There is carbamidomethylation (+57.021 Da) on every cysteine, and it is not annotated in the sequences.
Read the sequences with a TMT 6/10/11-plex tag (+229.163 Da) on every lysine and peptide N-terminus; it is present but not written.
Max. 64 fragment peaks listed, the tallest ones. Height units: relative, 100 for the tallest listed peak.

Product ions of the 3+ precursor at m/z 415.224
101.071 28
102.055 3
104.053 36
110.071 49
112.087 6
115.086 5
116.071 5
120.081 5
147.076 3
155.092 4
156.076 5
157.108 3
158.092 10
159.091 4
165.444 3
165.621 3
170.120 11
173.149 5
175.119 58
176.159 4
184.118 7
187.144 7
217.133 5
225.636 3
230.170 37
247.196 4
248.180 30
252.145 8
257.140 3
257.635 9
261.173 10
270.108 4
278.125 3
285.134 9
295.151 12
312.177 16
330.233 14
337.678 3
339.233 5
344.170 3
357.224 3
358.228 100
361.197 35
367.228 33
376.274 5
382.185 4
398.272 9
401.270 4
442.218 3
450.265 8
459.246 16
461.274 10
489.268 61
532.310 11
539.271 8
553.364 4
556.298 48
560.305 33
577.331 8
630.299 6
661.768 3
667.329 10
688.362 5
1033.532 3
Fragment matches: 175.119 (y1); 312.177 (y2); 459.246 (y3); 556.298 (y4); 358.228 (b1); 489.268 (b2); 560.305 (b3); 688.362 (b4); 157.108 (y1-H2O); 158.092 (y1-NH3); 295.151 (y2-NH3); 442.218 (y3-NH3); 539.271 (y4-NH3); 667.329 (y5-NH3); 330.233 (a1); 461.274 (a2); 532.310 (a3); 257.140 (internal FH-CO); 285.134 (internal FH); 382.185 (internal PFH); 101.071 (imm. Q); 104.053 (imm. M); 110.071 (imm. H); 112.087 (imm. R-NH3); 120.081 (imm. F); 230.170 (intact tag)
Candidate peptides:
- QMAQPFHR, 99%
Modified residues: only the fixed ones
Formula: C52[13C]4H87N16[15N]O13S
Calculated monoisotopic mass: 1242.6495 Da
Intensity explained: 68%
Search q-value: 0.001
Protein: General transcription and DNA repair factor IIH helicase subunit XPD (Ercc2, O08811)
Protein positions: 723-730
Protein's organism: Mus musculus
Order taken from the database: none

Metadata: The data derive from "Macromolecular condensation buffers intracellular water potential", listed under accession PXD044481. Organism of origin: Mus musculus. Recorded for this sample: material: primary lung fibroblasts; tmt channels: control, hypoosmotic, hyperosmotic, low temperature, high temperature (duplicates) mixed in one run. Protein digestion was performed with trypsin. Instrument: Q Exactive (fragmentation by HCD).